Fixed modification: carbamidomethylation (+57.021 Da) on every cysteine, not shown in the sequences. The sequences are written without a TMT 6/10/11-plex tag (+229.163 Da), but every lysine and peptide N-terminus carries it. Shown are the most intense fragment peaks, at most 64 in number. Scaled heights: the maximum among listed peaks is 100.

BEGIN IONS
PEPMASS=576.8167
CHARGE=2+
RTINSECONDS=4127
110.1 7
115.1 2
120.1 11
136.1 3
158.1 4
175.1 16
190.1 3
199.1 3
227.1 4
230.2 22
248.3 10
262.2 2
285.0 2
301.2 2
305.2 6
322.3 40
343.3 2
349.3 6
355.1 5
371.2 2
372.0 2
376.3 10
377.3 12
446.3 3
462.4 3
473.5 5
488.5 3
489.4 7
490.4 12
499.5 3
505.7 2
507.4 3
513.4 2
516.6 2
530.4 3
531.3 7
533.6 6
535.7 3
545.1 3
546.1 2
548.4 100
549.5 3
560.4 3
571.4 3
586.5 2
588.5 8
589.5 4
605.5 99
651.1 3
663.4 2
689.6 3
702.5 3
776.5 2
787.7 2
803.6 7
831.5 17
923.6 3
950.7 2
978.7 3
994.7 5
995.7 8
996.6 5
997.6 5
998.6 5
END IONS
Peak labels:
175.1,y1
322.3,y2
548.4,y4
663.4,y5
776.5,y6
377.3,b1
490.4,b2
605.5,b3
702.5,b4
831.5,b5
978.7,b6
158.1,y1-NH3
531.3,y4-NH3
349.3,a1
462.4,a2
120.1,imm. F
549.5,y4 13C
Peptide: FLDPEFR (0.99)
Modifications: only the fixed ones
Calculated monoisotopic mass: 1151.6178 Da

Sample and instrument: The sample is from Homo sapiens. Digestion of the proteins employed trypsin. Measured on Orbitrap Fusion (HCD). Fragment m/z values are accurate only to about 0.5.